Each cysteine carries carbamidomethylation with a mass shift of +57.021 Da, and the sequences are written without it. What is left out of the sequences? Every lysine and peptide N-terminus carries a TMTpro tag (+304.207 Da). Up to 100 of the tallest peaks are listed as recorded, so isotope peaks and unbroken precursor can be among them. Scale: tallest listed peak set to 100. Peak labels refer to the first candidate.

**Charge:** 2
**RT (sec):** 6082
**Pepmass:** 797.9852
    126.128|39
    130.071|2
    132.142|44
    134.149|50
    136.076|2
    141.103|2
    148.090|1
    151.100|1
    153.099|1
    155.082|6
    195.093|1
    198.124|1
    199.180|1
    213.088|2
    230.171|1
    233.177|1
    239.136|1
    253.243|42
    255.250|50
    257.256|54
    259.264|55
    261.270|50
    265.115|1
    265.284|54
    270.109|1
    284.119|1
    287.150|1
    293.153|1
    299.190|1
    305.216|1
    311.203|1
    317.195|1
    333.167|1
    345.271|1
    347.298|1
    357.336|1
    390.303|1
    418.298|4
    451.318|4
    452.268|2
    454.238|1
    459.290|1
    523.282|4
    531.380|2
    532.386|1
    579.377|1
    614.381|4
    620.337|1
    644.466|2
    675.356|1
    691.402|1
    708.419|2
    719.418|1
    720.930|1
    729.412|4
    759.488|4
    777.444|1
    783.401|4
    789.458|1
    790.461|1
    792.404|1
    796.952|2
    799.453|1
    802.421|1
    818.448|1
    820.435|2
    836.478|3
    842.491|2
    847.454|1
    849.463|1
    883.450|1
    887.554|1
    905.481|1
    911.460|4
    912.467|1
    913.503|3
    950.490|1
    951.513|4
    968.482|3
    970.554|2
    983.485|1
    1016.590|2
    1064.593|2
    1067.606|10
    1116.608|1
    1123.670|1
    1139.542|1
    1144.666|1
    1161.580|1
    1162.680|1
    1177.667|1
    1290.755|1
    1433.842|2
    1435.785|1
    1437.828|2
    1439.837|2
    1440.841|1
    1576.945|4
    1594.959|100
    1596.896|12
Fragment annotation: y1 +K (451.32); y2 +Q (579.38); y3 +E (708.42); y4 +Q (836.48); y5 +D (951.51); y6 +L (1064.59); y7 +L (1177.67); b1 +L (418.30); b2 +L (531.38); b3 +L (644.47); b4 +D (759.49); b5 +Q (887.55); b6 +E (1016.59); y3-NH3 (691.40); a1 (390.30); parent (1594.96); tag ion (305.22); reporter (126.13); reporter (132.14); reporter (134.15); b2 isotope (532.39)
Proposed sequence: LLLDQEQK - 90%
Explained intensity: 39%
Cleavages seen: 7 of 7
Probably co-isolated: M(+15.99)APYQGPDAAPGALDYK/3 at m/z 797.09, with b2 (523.28); y2 (614.38); b3 (620.34); y3 (729.41); b4 (783.40); y4 (842.49); b5 (911.46); b6 (968.48); y6 (970.55); y7 (1067.61)

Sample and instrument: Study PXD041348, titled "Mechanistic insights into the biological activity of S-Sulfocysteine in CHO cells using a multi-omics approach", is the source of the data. Material from Cricetulus griseus was analysed. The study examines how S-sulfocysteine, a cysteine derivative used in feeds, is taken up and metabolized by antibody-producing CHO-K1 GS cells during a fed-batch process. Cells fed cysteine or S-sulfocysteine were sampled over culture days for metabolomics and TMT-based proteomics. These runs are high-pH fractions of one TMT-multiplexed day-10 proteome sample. Experimental condition: run type: fraction series; strain: CHO-K1 GS; material: cells; extract: tryptic peptides, high pH reversed-phase fraction; fraction: fraction 3. Peptides were generated by digestion with trypsin. Measurements were performed with timsTOF Pro as the instrument.